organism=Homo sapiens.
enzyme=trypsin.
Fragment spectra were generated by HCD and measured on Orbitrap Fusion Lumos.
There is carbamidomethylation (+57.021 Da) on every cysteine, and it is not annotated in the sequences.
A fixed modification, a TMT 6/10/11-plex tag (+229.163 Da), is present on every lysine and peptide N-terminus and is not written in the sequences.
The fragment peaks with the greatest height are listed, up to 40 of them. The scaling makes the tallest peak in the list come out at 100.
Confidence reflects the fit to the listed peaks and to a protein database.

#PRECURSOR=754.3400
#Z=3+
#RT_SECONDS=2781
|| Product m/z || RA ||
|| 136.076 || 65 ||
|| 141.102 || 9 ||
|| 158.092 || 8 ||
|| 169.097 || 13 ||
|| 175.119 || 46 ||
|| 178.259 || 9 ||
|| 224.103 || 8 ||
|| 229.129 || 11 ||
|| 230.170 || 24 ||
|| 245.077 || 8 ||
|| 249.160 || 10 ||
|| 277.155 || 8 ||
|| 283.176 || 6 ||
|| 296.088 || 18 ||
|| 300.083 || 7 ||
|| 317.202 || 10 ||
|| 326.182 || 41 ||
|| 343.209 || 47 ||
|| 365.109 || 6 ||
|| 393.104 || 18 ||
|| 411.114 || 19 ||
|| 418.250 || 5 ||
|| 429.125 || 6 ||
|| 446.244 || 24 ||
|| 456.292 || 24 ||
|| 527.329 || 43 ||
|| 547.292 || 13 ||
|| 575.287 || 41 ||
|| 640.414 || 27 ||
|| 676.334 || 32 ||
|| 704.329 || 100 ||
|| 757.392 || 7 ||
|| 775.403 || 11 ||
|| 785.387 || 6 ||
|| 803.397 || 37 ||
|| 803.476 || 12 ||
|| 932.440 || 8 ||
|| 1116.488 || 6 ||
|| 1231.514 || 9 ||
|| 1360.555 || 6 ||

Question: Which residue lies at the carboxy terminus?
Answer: The residue is arginine (R).

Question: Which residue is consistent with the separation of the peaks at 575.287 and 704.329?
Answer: The peaks are 129.042 apart, matching glutamate (E) with residue mass 129.043.

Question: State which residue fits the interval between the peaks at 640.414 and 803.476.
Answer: The gap is 163.062, which matches tyrosine (Y), residue mass 163.063.

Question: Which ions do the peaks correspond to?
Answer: 704.329 [b4] | 136.076 [immonium Y] | 343.209 [y3] | 175.119 [y1] | 527.329 [y5] | 326.182 [y3-17] | 575.287 [b3] | 803.397 [b5] | 676.334 [a4] | 640.414 [y6] | 230.170 [whole tag] | 456.292 [y4] | 446.244 [b2] | 169.097 [PA internal] | 547.292 [a3] | 803.476 [y7] | 775.403 [a5] | 229.129 [y2-17] | 249.160 [YL-28 internal] | 317.202 [b1] | 141.102 [PA-28 internal] | 1231.514 [b9-98] | 932.440 [b6] | 277.155 [YL internal] | 158.092 [y1-17] | 245.077 [DE internal] | 1360.555 [b10-98] | 1116.488 [b8-98] | 785.387 [b5-18] | 418.250 [a2]

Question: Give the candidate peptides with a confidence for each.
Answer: SEEEVES[+79.9663]DDEYLALPAR
ID confidence: 99%

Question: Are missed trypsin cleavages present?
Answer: No site was missed.

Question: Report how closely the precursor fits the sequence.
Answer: Using the theoretical m/z of 754.3402, one obtains an error of -0.2 ppm.

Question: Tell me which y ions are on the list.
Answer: y1, y3, y4, y5, y6 and y7.

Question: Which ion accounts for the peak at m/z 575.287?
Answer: m/z 575.287 is assigned as b3, that is, the first 3 residues (SEE), charge 1+.